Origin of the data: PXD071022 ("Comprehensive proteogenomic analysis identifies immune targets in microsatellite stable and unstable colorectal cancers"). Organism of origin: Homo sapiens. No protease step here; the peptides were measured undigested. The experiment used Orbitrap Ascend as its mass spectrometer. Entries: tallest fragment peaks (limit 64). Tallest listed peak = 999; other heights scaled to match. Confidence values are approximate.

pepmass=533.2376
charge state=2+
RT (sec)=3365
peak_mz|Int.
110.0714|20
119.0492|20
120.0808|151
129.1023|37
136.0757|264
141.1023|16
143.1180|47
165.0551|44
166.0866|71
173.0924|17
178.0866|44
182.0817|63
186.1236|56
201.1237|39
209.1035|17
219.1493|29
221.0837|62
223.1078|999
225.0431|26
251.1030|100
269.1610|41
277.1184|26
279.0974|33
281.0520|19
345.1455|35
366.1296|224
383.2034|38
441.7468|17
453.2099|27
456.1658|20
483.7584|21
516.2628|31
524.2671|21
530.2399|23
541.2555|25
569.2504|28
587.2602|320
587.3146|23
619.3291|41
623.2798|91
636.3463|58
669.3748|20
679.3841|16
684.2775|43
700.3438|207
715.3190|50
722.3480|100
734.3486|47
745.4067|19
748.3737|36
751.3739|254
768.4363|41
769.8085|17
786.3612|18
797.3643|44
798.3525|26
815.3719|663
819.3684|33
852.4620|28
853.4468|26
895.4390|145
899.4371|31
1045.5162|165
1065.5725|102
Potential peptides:
1. SYDLGM[Oxidation]NHL [almost certain]
PTMs: oxidation on M6 | Precursor mass error: +0.9 ppm | Explained intensity: 62% | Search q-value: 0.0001 | Protein's organism: Homo sapiens | Observed mass: 1064.461 Da | Residues whose order the peaks leave open: S1-Y2, H8-L9
Peak assignments: imm H (110.07); imm Y (136.08); a2 (223.11); b2 (251.10); y2 (269.16); int. YD (279.10); b3 (366.13); y3 (383.20); int. GM[Oxidation]NH (456.17); y4 (530.24); y5 (587.26); y6-CH4SO (636.35); y6 (700.34); y7-CH4SO (751.37); y7-H2O (797.36); y7-NH3 (798.35); y7 (815.37)